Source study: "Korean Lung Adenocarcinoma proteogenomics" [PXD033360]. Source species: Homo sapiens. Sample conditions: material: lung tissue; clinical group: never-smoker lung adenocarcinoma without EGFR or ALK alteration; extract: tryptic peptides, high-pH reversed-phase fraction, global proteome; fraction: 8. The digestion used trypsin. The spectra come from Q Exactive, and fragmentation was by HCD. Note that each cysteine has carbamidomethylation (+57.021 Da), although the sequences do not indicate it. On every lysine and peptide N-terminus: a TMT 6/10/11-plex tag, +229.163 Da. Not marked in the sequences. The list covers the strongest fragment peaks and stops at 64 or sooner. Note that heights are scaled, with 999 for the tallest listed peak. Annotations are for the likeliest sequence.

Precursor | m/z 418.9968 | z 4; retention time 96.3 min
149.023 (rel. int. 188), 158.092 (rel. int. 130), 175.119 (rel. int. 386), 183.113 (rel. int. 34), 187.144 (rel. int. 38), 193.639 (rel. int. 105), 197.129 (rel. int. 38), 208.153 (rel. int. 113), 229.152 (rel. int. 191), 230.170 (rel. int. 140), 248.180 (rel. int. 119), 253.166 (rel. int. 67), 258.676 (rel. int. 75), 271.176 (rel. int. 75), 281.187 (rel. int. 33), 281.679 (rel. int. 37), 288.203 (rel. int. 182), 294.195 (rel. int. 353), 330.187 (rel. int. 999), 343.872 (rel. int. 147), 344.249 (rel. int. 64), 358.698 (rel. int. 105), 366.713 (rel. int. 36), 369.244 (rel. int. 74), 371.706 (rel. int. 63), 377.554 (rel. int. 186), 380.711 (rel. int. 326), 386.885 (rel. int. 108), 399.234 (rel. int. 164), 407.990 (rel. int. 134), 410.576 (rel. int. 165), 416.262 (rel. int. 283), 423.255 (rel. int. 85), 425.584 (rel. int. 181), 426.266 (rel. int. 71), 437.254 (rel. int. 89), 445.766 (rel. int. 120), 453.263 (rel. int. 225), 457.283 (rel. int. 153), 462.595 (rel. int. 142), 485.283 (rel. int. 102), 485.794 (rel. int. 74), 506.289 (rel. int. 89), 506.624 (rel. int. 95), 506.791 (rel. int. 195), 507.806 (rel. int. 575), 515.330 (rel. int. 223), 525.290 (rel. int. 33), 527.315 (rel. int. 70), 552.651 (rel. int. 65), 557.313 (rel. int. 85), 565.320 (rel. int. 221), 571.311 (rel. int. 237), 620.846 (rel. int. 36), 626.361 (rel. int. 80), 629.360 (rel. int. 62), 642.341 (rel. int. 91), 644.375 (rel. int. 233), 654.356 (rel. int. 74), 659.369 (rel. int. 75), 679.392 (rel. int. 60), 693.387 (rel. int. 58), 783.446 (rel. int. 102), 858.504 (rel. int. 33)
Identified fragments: y(1)-NH3 = 158.09; y(1) = 175.12; b(1)^2 = 193.64; whole tag = 230.17; y(2)-NH3 = 271.18; y(2) = 288.20; b(4)^2 = 330.19; b(7)^3 = 343.87; b(5)-H2O^2 = 371.71; b(5)^2 = 380.71; b(8)^3 = 386.89; y(3)-NH3 = 399.23; y(3) = 416.26; b(2)-NH3 = 426.27; b(6)^2 = 437.25; y(7)^2 = 457.28; b(10)^3 = 462.60; b(7)-NH3^2 = 506.79; y(8)^2 = 507.81; y(4) = 515.33; b(3)-NH3 = 527.32; y(9)^2 = 565.32; b(8)-NH3^2 = 571.31; b(9)-NH3^2 = 620.85; y(5)-H2O = 626.36; b(9)^2 = 629.36; b(4)-NH3 = 642.34; y(5) = 644.38; b(4) = 659.37; b(10)^2 = 693.39; y(6)-NH3 = 783.45
Interpretation: RGTDTLREVQLR [secure]
PTMs: only the fixed ones | Elemental formula: C67[13C]4H126N23[15N]O22 | Error: -0.1 ppm | Source protein: Cathepsin G (CTSG, P08311) | Organism: Homo sapiens